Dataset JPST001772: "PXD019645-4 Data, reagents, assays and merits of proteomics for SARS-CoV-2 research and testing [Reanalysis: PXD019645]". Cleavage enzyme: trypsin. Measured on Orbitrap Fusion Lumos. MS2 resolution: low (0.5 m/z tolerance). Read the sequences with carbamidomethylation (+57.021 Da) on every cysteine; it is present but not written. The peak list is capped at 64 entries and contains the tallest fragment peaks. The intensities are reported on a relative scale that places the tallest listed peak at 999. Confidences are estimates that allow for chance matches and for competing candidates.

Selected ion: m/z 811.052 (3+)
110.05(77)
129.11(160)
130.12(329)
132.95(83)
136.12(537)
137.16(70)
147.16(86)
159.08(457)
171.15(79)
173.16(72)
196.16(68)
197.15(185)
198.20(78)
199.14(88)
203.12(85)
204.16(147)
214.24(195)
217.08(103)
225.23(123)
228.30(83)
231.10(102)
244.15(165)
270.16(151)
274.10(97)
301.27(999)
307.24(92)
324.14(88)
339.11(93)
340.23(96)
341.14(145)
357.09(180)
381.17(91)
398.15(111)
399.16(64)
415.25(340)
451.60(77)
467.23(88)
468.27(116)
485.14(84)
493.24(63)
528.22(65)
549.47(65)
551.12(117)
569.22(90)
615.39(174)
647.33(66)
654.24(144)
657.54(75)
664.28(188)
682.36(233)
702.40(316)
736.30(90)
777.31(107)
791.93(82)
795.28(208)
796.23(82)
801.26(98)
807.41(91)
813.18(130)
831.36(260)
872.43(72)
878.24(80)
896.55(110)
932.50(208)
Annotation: 147.16 -> y1+, 204.16 -> y2+, 301.27 -> y3+, 415.25 -> y4+, 528.22 -> y5+, 615.39 -> y6+, 702.40 -> y7+, 831.36 -> y8+, 932.50 -> y9+, 217.08 -> b2+, 173.16 -> b3++, 569.22 -> b5+, 682.36 -> b6+, 896.55 -> b8+, 657.54 -> b12++, 129.11 -> y1-H2O+, 130.12 -> y1-NH3+, 199.14 -> b2-H2O+, 791.93 -> b14-H2O++, 398.15 -> b7++ or y4-NH3+, 110.05 -> Imm-H, 159.08 -> Imm-W
Likeliest peptide: ESQSHLLTDSQSWTESSINPGK, 99%
Calculated monoisotopic mass: 2430.1299 Da; Intensity explained: 48%; Neutral mass: 2430.134 Da; Order not fixed by the main ion series: E1-S2, S4-H5, L7-T8, D9-S12